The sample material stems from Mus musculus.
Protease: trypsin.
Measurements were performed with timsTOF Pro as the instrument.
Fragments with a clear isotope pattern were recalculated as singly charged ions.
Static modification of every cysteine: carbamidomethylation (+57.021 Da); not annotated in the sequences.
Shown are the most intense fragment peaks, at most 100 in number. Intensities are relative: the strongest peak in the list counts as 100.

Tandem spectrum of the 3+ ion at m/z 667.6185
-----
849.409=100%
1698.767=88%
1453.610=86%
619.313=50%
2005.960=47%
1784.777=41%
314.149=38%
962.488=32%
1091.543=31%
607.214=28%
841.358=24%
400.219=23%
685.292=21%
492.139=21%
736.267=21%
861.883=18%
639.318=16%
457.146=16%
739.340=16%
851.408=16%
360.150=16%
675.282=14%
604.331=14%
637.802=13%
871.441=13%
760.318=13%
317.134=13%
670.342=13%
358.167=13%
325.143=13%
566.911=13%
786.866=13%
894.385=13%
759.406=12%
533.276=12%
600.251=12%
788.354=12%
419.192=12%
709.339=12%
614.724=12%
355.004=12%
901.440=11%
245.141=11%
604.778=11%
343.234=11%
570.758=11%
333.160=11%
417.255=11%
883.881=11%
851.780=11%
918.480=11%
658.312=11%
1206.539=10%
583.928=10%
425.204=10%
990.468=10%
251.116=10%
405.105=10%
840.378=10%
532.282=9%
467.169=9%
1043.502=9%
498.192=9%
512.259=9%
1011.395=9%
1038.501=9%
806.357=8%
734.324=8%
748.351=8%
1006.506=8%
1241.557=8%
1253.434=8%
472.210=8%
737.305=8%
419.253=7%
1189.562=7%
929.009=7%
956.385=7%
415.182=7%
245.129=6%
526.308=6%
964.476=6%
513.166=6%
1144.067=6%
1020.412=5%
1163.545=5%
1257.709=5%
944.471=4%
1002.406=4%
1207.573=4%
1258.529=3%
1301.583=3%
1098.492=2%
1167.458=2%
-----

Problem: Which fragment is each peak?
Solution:
- y3, 417.255
- y4, 532.282
- y5, 619.313
- y6, 748.351
- y7, 849.409
- y7(2+), 425.204
- y8, 962.488
- y9, 1091.543
- y10, 1206.539
- y12, 1453.610
- y15, 1784.777
- y8-H2O, 944.471
- y11-NH3(2+), 675.282
- y14-H2O(2+), 840.378
- y15-H2O(2+), 883.881
- int. CDE, 405.105
- int. SPFS, 419.192
- int. SCDE, 492.139
- int. PFSCD, 607.214

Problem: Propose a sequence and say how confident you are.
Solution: SESPFSCDELTESDNKR - almost certain

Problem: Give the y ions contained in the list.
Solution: y3, y4, y5, y6, y7, y8, y9, y10, y12 and y15.